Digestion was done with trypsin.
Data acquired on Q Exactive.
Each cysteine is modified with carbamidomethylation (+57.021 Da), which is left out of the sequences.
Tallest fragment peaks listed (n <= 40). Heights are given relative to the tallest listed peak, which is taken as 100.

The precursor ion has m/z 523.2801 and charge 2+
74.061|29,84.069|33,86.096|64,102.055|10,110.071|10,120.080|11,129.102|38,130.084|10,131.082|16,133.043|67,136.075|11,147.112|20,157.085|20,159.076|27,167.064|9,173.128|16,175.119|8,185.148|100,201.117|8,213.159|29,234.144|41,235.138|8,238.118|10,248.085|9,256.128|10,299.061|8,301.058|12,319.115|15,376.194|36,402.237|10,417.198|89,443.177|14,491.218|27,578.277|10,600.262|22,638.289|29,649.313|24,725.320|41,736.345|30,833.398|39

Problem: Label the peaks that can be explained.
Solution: 147.112: y1 +K | 234.144: y2 +S | 578.277: y6 | 649.313: y7 +A | 736.345: y8 +S | 833.398: y9 +P | 417.198: y9(2+) | 213.159: b2 +LV | 129.102: y1-H2O | 130.084: y1-NH3 | 238.118: internal PSA-H2O | 256.128: internal PSA | 86.096: Imm-L/I

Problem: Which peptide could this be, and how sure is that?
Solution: LVPSASAADSK
Estimated confidence: very strong, 99%

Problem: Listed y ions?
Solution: y1, y2, y6, y7, y8 and y9.

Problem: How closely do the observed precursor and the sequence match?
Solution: By calculation the m/z is 523.2798, which means an error of +0.5 ppm.